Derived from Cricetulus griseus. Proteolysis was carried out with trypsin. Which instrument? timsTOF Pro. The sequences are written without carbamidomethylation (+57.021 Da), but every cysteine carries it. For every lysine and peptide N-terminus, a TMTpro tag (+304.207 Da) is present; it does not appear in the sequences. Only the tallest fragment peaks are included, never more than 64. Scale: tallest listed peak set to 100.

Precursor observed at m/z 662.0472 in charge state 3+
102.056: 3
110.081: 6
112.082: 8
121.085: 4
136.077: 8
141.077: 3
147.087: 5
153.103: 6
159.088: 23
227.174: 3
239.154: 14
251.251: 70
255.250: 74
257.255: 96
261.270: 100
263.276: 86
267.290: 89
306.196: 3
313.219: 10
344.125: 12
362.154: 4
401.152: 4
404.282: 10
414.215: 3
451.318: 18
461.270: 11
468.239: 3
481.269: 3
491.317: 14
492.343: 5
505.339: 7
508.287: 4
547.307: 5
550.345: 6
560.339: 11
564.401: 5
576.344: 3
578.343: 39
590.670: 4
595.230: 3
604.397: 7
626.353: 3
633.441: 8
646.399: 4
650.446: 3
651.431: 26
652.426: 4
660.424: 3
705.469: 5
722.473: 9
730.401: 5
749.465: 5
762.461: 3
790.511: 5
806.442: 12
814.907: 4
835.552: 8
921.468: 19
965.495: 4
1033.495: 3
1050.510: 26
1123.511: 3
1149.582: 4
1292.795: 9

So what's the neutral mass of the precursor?
The value is 1983.120 Da, the product of (m/z − 1.00728) and 3.

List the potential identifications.
VSSPMDEVLASLK
Chance of being right: 99%

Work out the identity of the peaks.
y1 451.32
y2 564.40
y3 651.43
y4 722.47
y5 835.55
b1 404.28
b2 491.32
b3 578.34
b5 806.44
b6 921.47
b7 1050.51
b8 1149.58
b3-H2O 560.34
a3 550.35
internal PMD 344.13
imm. E 102.06

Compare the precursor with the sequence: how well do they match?
m/z calculated: 662.0475. Resulting error: -0.5 ppm.